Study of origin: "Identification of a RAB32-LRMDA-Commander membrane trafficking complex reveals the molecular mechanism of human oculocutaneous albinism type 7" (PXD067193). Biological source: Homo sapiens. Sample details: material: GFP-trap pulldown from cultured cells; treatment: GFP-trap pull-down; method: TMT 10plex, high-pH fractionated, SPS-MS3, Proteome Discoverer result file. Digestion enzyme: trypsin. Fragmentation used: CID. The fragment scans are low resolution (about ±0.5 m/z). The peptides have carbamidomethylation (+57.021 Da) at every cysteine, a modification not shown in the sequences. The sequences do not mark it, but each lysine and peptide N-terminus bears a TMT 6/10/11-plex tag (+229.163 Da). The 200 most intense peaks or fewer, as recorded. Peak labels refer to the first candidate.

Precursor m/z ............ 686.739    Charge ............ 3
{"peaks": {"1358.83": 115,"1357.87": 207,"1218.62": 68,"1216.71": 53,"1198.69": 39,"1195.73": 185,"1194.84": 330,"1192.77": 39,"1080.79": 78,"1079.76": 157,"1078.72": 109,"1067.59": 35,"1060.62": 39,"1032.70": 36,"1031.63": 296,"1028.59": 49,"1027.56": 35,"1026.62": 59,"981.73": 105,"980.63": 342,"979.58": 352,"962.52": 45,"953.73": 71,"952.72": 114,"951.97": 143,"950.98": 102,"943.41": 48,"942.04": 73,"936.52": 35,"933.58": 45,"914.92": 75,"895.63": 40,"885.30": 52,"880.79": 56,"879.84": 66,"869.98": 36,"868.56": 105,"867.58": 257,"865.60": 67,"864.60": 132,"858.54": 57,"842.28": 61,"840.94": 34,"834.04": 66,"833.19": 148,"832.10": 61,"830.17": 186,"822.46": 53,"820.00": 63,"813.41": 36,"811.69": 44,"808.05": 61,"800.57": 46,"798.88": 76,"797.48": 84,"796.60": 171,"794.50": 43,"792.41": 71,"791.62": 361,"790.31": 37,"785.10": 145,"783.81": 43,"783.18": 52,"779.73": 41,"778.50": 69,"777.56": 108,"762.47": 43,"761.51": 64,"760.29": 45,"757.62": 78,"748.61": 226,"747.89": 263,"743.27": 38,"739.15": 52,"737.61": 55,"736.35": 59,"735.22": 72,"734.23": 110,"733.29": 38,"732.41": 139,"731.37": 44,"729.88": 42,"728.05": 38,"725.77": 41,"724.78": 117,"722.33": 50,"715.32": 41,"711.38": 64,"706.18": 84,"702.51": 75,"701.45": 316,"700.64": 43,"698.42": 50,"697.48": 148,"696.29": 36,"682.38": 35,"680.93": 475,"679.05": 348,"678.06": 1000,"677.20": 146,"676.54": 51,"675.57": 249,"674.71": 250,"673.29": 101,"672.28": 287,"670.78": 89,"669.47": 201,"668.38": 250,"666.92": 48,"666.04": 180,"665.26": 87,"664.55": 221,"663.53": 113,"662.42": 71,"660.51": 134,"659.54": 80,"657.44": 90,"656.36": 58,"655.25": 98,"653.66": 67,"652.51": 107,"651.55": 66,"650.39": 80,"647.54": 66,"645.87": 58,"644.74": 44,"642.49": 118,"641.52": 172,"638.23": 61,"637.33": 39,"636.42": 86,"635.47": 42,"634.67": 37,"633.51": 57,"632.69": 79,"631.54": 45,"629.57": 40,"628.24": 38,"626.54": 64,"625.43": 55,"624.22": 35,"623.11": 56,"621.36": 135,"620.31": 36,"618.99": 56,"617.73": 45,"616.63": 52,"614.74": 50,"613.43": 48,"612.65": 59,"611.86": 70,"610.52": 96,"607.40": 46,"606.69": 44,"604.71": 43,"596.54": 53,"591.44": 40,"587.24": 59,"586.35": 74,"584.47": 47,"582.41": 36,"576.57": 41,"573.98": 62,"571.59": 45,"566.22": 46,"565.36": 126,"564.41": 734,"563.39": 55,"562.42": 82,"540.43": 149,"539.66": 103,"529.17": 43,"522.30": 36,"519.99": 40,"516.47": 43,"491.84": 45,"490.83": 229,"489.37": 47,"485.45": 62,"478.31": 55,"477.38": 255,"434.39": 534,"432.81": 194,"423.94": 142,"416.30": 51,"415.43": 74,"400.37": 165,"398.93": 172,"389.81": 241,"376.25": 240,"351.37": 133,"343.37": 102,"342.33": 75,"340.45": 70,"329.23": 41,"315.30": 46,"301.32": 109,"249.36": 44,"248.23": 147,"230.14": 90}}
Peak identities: y1 +K = 376.25, y2 +T = 477.38, y3 +S = 564.41, y4 +H = 701.45, y4^2+ = 351.37, y5 +Y = 864.60, y5^2+ = 432.81, y6 +D = 979.58, y7 +V = 1078.72, y13^2+ = 830.17, b1 +A = 301.32, b2 +V = 400.37, b4 +PL = 610.52, b5 +S = 697.48, b6 +V = 796.60, b7 +A = 867.58, b7^2+ = 434.39, b9 +LV = 1079.76, b10 +D = 1194.84, b11 +Y = 1357.87, b12^2+ +H = 747.89, b13^2+ +S = 791.62, b14-H2O^2+ = 833.19, prec-H2O^3+ = 680.93, y2 13C = 478.31, y3 13C = 565.36, b5 13C = 698.42, y4 13C = 702.51, b6 13C = 797.48, y5 13C = 865.60, b7 13C = 868.56, b9 13C = 1080.79, b10 13C = 1195.73, b11 13C = 1358.83
Interpretation: AVPLSVALVDYHSTK
Assignment confidence: high, 99%
Monoisotopic mass: 2057.1927 Da; Matched intensity: 33%; Cleavages seen: 13 of 14; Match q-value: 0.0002; Protein: Growth arrest-specific protein 6 (GAS6, Q14393); Position in protein: 532-546; Protein's organism: Homo sapiens; Residues whose order the peaks leave open: P3-L4